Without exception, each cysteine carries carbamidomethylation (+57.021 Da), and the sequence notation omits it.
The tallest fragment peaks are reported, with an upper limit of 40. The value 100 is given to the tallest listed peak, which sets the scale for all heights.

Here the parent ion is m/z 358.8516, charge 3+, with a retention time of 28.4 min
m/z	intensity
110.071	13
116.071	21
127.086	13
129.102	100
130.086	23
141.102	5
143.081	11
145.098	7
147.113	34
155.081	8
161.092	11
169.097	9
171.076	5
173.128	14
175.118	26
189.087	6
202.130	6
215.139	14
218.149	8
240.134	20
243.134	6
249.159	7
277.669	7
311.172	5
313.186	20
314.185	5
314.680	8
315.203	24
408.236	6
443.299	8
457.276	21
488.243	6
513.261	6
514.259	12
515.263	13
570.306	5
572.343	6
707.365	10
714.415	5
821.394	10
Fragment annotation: a_2 = 129.102 | y_1-NH3 = 130.086 | y_1 = 147.113 | y_9++ = 488.243 | y_6 = 707.365 | y_7 = 821.394
Leading candidate: VGPNSSEEKK
Est. probability: 90%
Alternatives: -
Calculated mass: 1073.5353 Da
Error: -2.2 ppm
Explained intensity: 34%
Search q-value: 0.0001
Source protein: Fragile X messenger ribonucleoprotein 1 (Fmr1, P35922)
Species: Mus musculus
Order not shown by the fragments: G2-P3, S5-K9

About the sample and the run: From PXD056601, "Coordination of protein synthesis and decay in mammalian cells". In terms of species, the sample is from Mus musculus. The peptides come from proteins digested with trypsin. The peptide ions were fragmented by HCD; the mass spectrometer was Orbitrap Exploris 480.